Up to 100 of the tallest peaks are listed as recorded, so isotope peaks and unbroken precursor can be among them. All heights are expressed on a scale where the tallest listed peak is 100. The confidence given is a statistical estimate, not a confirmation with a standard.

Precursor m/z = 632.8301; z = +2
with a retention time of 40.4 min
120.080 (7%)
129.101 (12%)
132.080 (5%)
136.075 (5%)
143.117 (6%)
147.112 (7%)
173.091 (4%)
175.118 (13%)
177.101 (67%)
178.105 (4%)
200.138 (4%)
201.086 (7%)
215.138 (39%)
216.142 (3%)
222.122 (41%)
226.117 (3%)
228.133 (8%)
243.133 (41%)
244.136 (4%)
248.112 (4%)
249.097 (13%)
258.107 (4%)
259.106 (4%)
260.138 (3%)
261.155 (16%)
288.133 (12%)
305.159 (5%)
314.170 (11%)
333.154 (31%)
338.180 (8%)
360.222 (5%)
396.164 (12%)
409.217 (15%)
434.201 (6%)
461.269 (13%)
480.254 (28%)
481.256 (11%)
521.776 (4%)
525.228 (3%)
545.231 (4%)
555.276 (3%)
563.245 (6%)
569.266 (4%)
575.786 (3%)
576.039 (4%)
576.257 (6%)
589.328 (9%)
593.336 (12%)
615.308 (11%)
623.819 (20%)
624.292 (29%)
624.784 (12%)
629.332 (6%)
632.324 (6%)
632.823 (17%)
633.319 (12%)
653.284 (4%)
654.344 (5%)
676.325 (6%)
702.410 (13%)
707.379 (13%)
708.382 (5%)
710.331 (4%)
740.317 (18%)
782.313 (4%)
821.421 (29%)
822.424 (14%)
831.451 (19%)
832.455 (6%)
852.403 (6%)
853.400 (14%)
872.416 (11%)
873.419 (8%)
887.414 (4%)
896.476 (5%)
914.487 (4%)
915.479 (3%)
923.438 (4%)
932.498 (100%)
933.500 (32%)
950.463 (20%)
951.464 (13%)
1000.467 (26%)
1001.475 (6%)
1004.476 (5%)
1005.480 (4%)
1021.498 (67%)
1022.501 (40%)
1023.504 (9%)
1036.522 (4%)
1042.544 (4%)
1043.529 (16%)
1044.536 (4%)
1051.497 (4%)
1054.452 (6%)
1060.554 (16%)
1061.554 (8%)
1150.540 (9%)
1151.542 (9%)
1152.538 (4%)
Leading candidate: [Carbamidomethyl]-FQTEIQTVNK
ID confidence: fairly confident
Modifications: carbamidomethylation on the N-terminus
Molecular formula: C55H89N15O19
Theoretical neutral mass: 1263.6459 Da
Precursor mass error: -0.2 ppm
Explained intensity: 38%
Backbone bonds with an ion: 9 of 9
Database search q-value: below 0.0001
Taxon: Homo sapiens
Order not fixed by the main ion series: none
Annotated peaks: 147.112 is y(1); 261.155 is y(2); 360.222 is y(3); 461.269 is y(4); 589.328 is y(5); 702.410 is y(6); 831.451 is y(7); 932.498 is y(8); 1060.554 is y(9); 333.154 is b(2); 434.201 is b(3); 563.245 is b(4); 676.325 is b(5); 129.101 is y(1)-H2O; 914.487 is y(8)-H2O; 915.479 is y(8)-NH3; 1042.544 is y(9)-H2O; 1043.529 is y(9)-NH3; 521.776 is y(9)-H2O++; 545.231 is b(4)-H2O; 887.414 is b(7)-H2O; 177.101 is a(1); 305.159 is a(2); 623.819 is prec-H2O++; 632.823 is prec++; 120.080 is immonium F; 178.105 is a(1) iso1; 633.319 is prec++ iso1; 832.455 is y(7) iso1; 933.500 is y(8) iso1; 1044.536 is y(9)-NH3 iso1; 1061.554 is y(9) iso1

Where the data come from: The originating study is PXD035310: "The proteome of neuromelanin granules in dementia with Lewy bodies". Sample species: Homo sapiens. The sample was digested using trypsin. The instrument was Orbitrap Fusion Lumos, and the fragmentation method was HCD.